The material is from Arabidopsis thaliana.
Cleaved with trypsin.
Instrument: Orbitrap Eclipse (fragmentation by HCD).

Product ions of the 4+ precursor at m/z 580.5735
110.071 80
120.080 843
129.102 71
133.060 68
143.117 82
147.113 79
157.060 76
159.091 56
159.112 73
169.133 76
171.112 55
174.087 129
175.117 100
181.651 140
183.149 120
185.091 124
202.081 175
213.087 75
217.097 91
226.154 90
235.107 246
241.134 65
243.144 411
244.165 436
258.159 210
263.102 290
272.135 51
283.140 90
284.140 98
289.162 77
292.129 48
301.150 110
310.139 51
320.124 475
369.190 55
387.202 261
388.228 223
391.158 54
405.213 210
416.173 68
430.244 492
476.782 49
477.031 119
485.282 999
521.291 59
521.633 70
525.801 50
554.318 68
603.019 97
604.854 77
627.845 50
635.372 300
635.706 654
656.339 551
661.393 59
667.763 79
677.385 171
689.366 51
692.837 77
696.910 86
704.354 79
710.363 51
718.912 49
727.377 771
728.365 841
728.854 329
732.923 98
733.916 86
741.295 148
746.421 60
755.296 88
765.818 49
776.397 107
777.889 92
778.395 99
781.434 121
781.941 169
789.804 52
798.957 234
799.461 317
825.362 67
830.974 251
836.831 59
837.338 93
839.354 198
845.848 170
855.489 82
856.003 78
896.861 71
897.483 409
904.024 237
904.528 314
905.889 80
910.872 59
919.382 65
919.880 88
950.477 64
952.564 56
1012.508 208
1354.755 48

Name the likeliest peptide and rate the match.
NSVDPPIGFALIRPPGHHAVPK, very strong, 99%

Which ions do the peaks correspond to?
147.113 y1
244.165 y2
604.854 y11++
661.393 y12++
696.910 y13++
798.957 y15++
855.489 y16++
904.024 y17++
603.019 y17+++
952.564 y18++
635.372 y18+++
202.081 b2
301.150 b3
416.173 b4
129.102 y1-H2O
226.154 y2-H2O
283.140 b3-H2O
174.087 a2
110.071 imm. H
120.080 imm. F
635.706 y18+++ 13C
799.461 y15++ 13C
904.528 y17++ 13C
Further peaks fit a co-eluting peptide: FDGIAPEPWK, 2+, precursor 580.29. Ions: b2 263.102, b3 320.124, y3 430.244, y5 656.339, y6 727.377, y8 897.483, y9 1012.508